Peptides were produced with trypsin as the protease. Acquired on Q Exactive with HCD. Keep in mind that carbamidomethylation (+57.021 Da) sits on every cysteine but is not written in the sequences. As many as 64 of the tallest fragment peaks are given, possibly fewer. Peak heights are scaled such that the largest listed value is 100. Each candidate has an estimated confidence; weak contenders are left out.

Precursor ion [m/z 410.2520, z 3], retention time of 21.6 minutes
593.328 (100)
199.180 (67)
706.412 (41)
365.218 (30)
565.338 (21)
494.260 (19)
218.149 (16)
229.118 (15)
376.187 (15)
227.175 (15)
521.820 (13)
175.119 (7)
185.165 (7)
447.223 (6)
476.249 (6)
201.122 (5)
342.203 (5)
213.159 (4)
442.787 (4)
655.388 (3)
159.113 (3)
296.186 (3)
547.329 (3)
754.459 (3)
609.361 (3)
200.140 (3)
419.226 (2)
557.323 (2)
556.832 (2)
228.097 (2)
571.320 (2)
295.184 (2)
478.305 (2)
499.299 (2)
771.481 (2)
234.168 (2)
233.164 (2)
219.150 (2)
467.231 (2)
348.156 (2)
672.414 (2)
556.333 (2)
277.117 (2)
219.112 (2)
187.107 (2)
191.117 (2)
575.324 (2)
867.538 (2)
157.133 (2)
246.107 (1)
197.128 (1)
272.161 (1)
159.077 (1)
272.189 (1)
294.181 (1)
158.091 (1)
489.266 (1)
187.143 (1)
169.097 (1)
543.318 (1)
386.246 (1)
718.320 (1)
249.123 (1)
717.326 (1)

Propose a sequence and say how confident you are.
VSSALVEIVRR
Estimated confidence: 0.99

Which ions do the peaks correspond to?
mz,ion
158.091,y1-NH3
159.113,a2
169.097,b2-H2O
175.119,y1
187.107,b2
272.189,y4 2+
386.246,y6 2+
442.787,y7 2+
478.305,y8 2+
521.820,y9 2+
556.333,y10-H2O 2+
556.832,y10-H2O 2+ iso1
557.323,b6
565.338,y10 2+
655.388,y5-NH3
672.414,y5
754.459,y6-NH3
771.481,y6
867.538,y7-NH3

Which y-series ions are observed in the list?
y1, y4, y5, y6, y7, y8, y9 and y10.

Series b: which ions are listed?
b2 and b6.

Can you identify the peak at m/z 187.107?
m/z 187.107 is due to b2, that is, the first 2 residues (VS), charge 1+.